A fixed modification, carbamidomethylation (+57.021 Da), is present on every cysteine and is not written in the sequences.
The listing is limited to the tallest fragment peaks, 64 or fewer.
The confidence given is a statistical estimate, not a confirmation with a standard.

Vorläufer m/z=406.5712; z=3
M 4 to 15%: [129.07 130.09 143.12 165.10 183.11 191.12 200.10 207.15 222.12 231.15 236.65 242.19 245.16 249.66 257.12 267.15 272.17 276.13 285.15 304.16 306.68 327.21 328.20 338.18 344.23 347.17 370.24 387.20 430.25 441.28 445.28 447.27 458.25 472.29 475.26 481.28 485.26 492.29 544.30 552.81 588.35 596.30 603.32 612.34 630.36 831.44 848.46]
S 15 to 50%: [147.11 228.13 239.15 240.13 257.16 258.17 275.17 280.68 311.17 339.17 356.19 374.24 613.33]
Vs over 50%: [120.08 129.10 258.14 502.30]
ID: IKQAFQGAVQK - 99%
Elemental formula: C55H92N16O15 | Monoisotopic mass: 1216.6928 Da | Matched intensity: 70% | Bonds covered: 10 of 10 | Measured neutral mass: 1216.692 Da
Annotation:
Imm-F: 120.08
GA internal: 129.07
y1-H2O: 129.10
y1-NH3: 130.09
y1: 147.11
QA internal: 200.10
VQ internal: 228.13
b2: 242.19
QGA internal: 257.12
y2-H2O: 257.16
y2-NH3: 258.14
y2: 275.17
FQ internal: 276.13
KQA internal: 328.20
QAF internal: 347.17
QGAV internal: 356.19
b3: 370.24
y3: 374.24
b4: 441.28
y4: 445.28
KQAF internal: 475.26
y5: 502.30
y10-NH3++: 544.30
y10++: 552.81
b5: 588.35
y6-NH3: 613.33
y6: 630.36
y8-NH3: 831.44
y8: 848.46

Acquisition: Conditions of this sample: run type: standard. Precursor fragmentation: HCD. These are synthetic peptides, not a digest.